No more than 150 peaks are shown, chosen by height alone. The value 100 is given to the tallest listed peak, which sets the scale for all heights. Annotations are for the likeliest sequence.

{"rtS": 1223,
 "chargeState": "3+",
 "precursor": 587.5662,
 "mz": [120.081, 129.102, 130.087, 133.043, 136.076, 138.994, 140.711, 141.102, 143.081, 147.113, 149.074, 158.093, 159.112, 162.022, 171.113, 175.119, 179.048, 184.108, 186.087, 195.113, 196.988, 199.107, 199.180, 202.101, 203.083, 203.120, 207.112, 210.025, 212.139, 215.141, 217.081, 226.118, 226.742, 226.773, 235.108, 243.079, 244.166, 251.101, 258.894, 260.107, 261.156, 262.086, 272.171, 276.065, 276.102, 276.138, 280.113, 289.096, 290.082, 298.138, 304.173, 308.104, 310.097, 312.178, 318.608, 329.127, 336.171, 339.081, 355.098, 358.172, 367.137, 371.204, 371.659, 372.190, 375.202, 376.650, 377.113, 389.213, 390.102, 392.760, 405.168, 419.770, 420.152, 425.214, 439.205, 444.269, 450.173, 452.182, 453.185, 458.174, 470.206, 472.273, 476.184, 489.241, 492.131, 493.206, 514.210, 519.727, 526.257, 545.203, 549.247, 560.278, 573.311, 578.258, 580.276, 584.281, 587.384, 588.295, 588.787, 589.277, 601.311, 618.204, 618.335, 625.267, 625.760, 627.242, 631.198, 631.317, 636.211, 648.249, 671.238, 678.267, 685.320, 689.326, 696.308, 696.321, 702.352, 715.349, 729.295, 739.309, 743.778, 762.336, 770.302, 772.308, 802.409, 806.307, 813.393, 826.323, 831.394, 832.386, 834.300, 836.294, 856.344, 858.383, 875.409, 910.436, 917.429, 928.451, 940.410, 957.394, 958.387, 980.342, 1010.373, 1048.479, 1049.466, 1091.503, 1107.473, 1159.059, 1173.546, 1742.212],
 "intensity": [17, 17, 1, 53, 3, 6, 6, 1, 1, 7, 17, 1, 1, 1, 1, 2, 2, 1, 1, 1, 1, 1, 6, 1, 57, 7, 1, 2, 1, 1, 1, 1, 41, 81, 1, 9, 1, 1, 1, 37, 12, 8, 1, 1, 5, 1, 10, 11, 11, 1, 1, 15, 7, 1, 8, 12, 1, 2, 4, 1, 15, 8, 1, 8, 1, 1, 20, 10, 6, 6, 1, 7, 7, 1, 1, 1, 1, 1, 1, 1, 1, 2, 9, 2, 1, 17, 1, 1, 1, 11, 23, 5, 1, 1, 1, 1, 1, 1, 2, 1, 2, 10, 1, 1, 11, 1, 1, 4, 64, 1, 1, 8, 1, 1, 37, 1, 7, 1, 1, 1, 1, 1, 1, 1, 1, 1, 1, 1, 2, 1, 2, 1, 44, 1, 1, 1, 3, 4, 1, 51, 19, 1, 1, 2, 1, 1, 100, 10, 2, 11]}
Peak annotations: 147.113 (y1 +K) | 261.156 (y2 +N) | 389.213 (y3 +Q) | 195.113 (y3^2+) | 549.247 (y4 +C[+57.0215]) | 696.308 (y5 +F) | 856.344 (y6 +C[+57.0215]) | 957.394 (y7 +T) | 260.107 (b2 +MQ) | 476.184 (b4 +SE) | 636.211 (b5 +C[+57.0215]) | 129.102 (y1-H2O) | 130.087 (y1-NH3) | 371.204 (y3-H2O) | 372.190 (y3-NH3) | 1107.473 (y9-H2O) | 243.079 (b2-NH3) | 329.127 (b3-H2O) | 458.174 (b4-H2O) | 618.204 (b5-H2O) | 217.081 (int(SE)) | 262.086 (int(TC[+57.0215])) | 280.113 (int(C[+57.0215]F-CO)) | 289.096 (int(C[+57.0215]Q)) | 290.082 (int(EC[+57.0215])) | 308.104 (int(C[+57.0215]F)) | 377.113 (int(SEC[+57.0215])) | 120.081 (F immonium) | 133.043 (C(cam) immonium)
Peptide call: MQSEC[+57.0215]PATC[+57.0215]FC[+57.0215]QNK
Match confidence: 0.99
Cleavages seen: 10 of 13
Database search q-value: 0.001
Termini: one end was not made by the enzyme

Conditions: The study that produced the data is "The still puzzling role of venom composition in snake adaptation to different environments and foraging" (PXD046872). The sample: material: venom (pooled per species); extract: in-solution tryptic digest (FASP); setting: wild-caught, Amazon rainforest. Proteolysis was carried out with trypsin. Instrument for these spectra: Orbitrap Exploris 480.